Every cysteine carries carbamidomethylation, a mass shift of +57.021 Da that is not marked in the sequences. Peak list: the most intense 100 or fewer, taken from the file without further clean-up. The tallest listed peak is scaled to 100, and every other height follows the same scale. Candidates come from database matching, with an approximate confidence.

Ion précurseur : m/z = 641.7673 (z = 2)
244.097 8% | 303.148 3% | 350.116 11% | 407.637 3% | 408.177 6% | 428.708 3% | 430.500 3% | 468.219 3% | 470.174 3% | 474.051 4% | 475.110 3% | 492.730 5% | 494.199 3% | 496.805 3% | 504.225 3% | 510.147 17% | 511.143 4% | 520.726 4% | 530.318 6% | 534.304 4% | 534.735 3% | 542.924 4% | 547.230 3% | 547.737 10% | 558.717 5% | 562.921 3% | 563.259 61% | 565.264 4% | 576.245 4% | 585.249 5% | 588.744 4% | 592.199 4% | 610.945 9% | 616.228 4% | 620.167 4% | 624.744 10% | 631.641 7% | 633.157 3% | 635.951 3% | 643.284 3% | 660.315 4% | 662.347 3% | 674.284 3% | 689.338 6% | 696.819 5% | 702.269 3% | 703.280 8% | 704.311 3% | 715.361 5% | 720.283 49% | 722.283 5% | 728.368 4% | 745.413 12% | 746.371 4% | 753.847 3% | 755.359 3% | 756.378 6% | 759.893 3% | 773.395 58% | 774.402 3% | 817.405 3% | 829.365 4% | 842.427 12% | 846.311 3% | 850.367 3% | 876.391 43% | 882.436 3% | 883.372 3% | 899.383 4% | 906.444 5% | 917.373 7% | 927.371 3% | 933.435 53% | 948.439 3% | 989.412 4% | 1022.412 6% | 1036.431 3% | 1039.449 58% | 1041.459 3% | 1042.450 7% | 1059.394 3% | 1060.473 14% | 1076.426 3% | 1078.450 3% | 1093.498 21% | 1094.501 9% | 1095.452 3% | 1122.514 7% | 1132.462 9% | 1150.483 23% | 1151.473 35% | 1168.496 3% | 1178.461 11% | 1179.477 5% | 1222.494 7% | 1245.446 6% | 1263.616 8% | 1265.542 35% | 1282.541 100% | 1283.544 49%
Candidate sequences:
* NEYRPLCCGN	99%
PTMs: only the fixed ones
Elemental formula: C51H79N17O18S2
Calculated monoisotopic mass: 1281.5230 Da
Error: -2.3 ppm
Share of listed intensity explained: 59%
From protein: Uncharacterized protein (AM587_10017260, W2L534)
Location: 38-47
Observed mass: 1281.520 Da
Order taken from the database: none
What each peak is:
  244.097 b2
  350.116 y3
  510.147 y4
  547.230 b8++
  563.259 b4
  576.245 y9-NH3++
  660.315 b5
  720.283 y6
  756.378 b6-NH3
  773.395 b6
  774.402 b6 isotope
  876.391 y7
  933.435 b7
  1022.412 y8-NH3
  1039.449 y8
  1076.426 b8-NH3
  1132.462 b9-H2O
  1150.483 b9
  1151.473 y9-NH3
  1168.496 y9
  1282.541 prec
  1283.544 prec isotope

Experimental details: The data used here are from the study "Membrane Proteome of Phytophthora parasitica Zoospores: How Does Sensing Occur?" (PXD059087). Organism of origin: Phytophthora nicotianae. Sample conditions: material: zoospore flagella membrane fraction; time: zoospore stage; medium: V8 liquid medium, then 2% water agar for 7 days, zoospores released in water; extract: membrane-enriched (Mem-PER), SDS-PAGE gel band in-gel tryptic digest. The enzyme used for digestion was trypsin. The peptides were measured on timsTOF Pro.